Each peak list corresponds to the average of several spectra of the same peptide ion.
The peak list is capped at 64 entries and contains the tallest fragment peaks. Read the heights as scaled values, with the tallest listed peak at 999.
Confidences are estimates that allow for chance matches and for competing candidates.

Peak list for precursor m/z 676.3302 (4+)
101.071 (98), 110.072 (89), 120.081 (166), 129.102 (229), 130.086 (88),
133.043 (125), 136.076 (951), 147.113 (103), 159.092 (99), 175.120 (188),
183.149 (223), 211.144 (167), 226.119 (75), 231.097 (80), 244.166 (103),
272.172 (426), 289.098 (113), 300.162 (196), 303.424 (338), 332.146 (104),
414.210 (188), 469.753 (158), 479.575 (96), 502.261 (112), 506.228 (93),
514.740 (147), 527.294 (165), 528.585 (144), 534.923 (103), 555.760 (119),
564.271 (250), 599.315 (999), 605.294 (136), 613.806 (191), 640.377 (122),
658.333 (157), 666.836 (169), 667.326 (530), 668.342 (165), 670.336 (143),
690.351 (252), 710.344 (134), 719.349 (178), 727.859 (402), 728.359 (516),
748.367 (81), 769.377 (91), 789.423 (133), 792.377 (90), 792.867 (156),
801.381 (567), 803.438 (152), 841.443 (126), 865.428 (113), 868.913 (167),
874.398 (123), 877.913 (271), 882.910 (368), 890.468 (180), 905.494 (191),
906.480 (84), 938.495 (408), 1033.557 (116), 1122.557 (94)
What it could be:
- QSGGRGQYGHVVIDM[+15.9949]YPLEPGSNPK (firm)
Modifications: oxidation on M15
Formula: C117H180N34O38S
Calculated monoisotopic mass: 2701.2918 Da
Matched intensity: 56%
Protein match: Elongation factor G (fusA, P0A6M8)
Location: 508-532
Order taken from the database: Q1-H10, I13-D14, G21-N23
Fragment annotation: 101.071 [a1], 110.072 [imm. H], 129.102 [y1-H2O], 130.086 [y1-NH3], 136.076 [imm. Y], 147.113 [y1], 183.149 [int. PL-CO], 211.144 [int. PL], 244.166 [y2], 300.162 [y6 2+], 469.753 [y9 2+], 502.261 [y5], 506.228 [b10-NH3 2+], 514.740 [b10 2+], 555.760 [b11-NH3 2+], 564.271 [b11 2+], 599.315 [y6], 605.294 [b12-NH3 2+], 613.806 [b12 2+], 710.344 [y7-H2O], 719.349 [b14-NH3 2+], 727.859 [b14 2+], 728.359 [y7], 792.377 [b15-H2O 2+], 792.867 [b15-NH3 2+], 801.381 [b15 2+], 841.443 [y8], 882.910 [b16 2+], 938.495 [y9]

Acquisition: Biological source: Escherichia coli. Fragmentation was done with HCD.